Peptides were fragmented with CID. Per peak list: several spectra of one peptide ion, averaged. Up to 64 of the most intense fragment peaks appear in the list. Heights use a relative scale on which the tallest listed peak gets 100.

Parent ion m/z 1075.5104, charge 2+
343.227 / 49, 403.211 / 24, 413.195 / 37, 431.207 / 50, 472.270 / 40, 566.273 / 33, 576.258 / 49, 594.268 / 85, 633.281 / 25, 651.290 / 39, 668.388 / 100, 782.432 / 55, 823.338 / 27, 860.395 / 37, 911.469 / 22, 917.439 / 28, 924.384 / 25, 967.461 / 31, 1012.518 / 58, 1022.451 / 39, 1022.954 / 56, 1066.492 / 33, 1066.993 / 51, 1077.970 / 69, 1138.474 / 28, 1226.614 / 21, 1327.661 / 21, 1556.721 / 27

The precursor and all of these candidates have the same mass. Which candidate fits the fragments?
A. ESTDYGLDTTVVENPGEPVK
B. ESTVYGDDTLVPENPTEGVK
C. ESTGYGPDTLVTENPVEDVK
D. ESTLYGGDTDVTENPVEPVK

(D)
b and y ions matched to peaks: 3 for A, 1 for B, 1 for C and 17 for D.

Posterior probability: 99%
Peaks accounted for: y3 = 343.227; a4 = 403.211; b4-H2O = 413.195; b4 = 431.207; y4 = 472.270; a5 = 566.273; b5-H2O = 576.258; b5 = 594.268; b6-H2O = 633.281; b6 = 651.290; y6 = 668.388; y7 = 782.432; b8 = 823.338; y16^2 = 860.395; y8 = 911.469; b9 = 924.384; y18^2 = 967.461; y9 = 1012.518; precursor-H2O^2 = 1066.492; precursor-NH3^2 = 1066.993; b11 = 1138.474; y11 = 1226.614; y12 = 1327.661; y15 = 1556.721